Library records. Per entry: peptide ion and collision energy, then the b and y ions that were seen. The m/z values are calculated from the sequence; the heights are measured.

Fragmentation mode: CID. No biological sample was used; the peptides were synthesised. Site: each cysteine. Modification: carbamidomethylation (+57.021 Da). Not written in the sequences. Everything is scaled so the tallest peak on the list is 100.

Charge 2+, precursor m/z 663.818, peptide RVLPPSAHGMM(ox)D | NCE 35
(256.177 6) <b2+>
(281.080 12) <y2+>
(339.123 2) <y6++>
(361.221 1) <b7++>
(369.261 75) <b3+>
(382.639 1) <y7++>
(412.121 6) <y3+>
(429.751 14) <b8++>
(431.165 2) <y8++>
(458.262 49) <b9++>
(466.314 9) <b4+>
(469.142 9) <y4+>
(523.782 37) <b10++>
(536.234 3) <y10++>
(563.366 5) <b5+>
(585.768 3) <y11++>
(597.300 94) <b11++>
(606.201 45) <y5+>
(650.398 11) <b6+>
(677.238 8) <y6+>
(721.436 37) <b7+>
(764.270 5) <y7+>
(858.494 56) <b8+>
(861.323 9) <y8+>
(915.516 11) <b9+>
(958.376 100) <y9+>
(1046.556 10) <b10+>
(1071.460 5) <y10+>
(1170.528 2) <y11+>
(1193.592 1) <b11+>

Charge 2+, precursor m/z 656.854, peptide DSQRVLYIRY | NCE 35
(203.066 1) <b2+>
(331.125 1) <b3+>
(338.182 2) <y2+>
(350.193 1) <b6++>
(364.211 1) <y5++>
(431.725 1) <b7++>
(451.266 2) <y3+>
(487.226 2) <b4+>
(488.267 1) <b8++>
(491.795 1) <y7++>
(555.825 3) <y8++>
(566.317 19) <b9++>
(586.294 2) <b5+>
(599.341 100) <y9++>
(614.330 6) <y4+>
(699.378 4) <b6+>
(727.414 8) <y5+>
(826.482 7) <y6+>
(862.442 6) <b7+>
(975.526 6) <b8+>
(982.583 1) <y7+>
(1110.642 1) <y8+>
(1131.627 1) <b9+>

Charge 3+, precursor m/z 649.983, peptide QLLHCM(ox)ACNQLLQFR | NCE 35
(242.150 4) <b2+>
(246.650 1) <b4++>
(282.169 3) <y4++>
(322.187 23) <y2+>
(326.665 3) <b5++>
(338.711 3) <y5++>
(355.234 4) <b3+>
(400.183 3) <b6++>
(435.702 7) <b7++>
(450.246 50) <y3+>
(459.761 9) <y7++>
(492.293 8) <b4+>
(515.717 5) <b8++>
(539.777 9) <y8++>
(563.330 100) <y4+>
(572.738 14) <b9++>
(575.295 9) <y9++>
(636.768 45) <b10++>
(652.324 1) <b5+>
(676.414 64) <y5+>
(693.310 40) <b11++>
(728.828 8) <y11++>
(749.852 23) <b12++>
(797.358 13) <y12++>
(799.359 3) <b6+>
(804.473 18) <y6+>
(813.881 9) <b13++>
(853.900 20) <y13++>
(870.396 10) <b7+>
(887.415 10) <b14++>
(910.442 4) <y14++>
(918.516 18) <y7+>
(1030.427 4) <b8+>
(1078.546 3) <y8+>
(1144.470 2) <b9+>
(1149.583 1) <y9+>
(1272.528 1) <b10+>
(1296.619 1) <y10+>
(1385.612 1) <b11+>

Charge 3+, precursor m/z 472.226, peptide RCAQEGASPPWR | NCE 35
(159.073 1) <b2++>
(175.119 3) <y1+>
(181.103 1) <y2++>
(229.629 1) <y3++>
(258.621 4) <b4++>
(317.139 3) <b2+>
(321.672 24) <y5++>
(323.142 9) <b5++>
(351.653 6) <b6++>
(357.190 9) <y6++>
(361.198 2) <y2+>
(385.701 3) <y7++>
(387.172 49) <b7++>
(388.176 14) <b3+>
(430.688 100) <b8++>
(450.222 4) <y8++>
(458.251 18) <y3+>
(479.214 2) <b9++>
(514.251 1) <y9++>
(516.235 16) <b4+>
(527.740 1) <b10++>
(549.770 1) <y10++>
(555.304 66) <y4+>
(620.780 3) <b11++>
(629.785 2) <y11++>
(642.336 30) <y5+>
(645.277 16) <b5+>
(702.299 8) <b6+>
(713.373 4) <y6+>
(770.394 4) <y7+>
(773.336 15) <b7+>
(860.368 9) <b8+>
(899.437 1) <y8+>
(957.421 1) <b9+>